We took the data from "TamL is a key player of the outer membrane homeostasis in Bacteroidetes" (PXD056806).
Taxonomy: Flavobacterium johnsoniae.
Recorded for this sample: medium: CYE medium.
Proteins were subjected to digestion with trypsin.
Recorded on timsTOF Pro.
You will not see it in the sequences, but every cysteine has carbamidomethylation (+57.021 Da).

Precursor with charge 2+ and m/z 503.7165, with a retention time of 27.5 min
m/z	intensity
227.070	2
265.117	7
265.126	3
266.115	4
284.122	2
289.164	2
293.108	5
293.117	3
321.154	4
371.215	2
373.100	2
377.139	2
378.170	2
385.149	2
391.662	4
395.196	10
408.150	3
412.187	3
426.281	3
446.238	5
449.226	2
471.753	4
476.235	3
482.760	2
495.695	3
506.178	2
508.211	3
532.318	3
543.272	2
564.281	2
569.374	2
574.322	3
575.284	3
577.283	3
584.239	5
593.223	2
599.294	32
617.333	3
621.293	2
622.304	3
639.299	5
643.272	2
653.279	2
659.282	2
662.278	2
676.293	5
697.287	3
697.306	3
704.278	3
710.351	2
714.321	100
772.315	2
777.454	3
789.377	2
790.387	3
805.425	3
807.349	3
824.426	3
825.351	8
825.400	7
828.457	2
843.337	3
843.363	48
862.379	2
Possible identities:
1. YEDGFGYR	0.99
Chemical formula: C46H59N11O15 | Monoisotopic mass: 1005.4192 Da | Error: -0.8 ppm | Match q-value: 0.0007 | Protein: DUF3575 domain-containing protein (SAMN05444388_104139, A0A1M5ME02) | Order taken from the database: G4-R8
Marked peaks: {"y6": 714.321, "y7": 843.363, "y5": 599.294, "y7-18": 825.351, "a2": 265.117, "y2-17": 321.154, "y6-17": 697.287}